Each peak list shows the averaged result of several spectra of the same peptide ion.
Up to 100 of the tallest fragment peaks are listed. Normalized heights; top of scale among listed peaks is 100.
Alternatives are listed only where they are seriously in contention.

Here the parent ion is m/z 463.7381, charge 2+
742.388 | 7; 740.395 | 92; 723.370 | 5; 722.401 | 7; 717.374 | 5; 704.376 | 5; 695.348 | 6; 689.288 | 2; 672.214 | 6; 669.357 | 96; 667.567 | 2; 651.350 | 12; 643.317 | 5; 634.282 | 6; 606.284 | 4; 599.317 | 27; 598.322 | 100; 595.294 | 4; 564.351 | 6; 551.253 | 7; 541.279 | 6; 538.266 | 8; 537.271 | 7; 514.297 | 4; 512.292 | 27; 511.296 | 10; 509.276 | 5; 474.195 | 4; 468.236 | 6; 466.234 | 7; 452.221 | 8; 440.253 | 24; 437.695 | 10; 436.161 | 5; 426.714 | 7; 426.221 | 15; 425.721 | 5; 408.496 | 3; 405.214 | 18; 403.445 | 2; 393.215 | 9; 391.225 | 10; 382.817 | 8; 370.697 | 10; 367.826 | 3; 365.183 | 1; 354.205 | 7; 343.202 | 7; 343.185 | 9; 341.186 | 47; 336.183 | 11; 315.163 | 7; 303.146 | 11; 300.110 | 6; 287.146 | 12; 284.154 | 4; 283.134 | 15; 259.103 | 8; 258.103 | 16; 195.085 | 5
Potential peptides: {"GEAASAVHGK": "99%"}
Backbone bonds with an ion: 6 of 9 | Order not shown by the fragments: G1-E2, H8-K10
Fragment assignments:
  195.085 HG internal
  258.103 b3
  341.186 y3
  365.183 AVHG internal
  370.697 y8²⁺
  426.221 y9-H2O²⁺
  426.714 y9-NH3²⁺
  440.253 y4
  511.296 y5
  598.322 y6
  599.317 y6 isotope
  651.350 y7-H2O
  669.357 y7
  722.401 y8-H2O
  723.370 y8-NH3
  740.395 y8

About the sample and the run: Sample: Zea mays. Which fragmentation method? CID.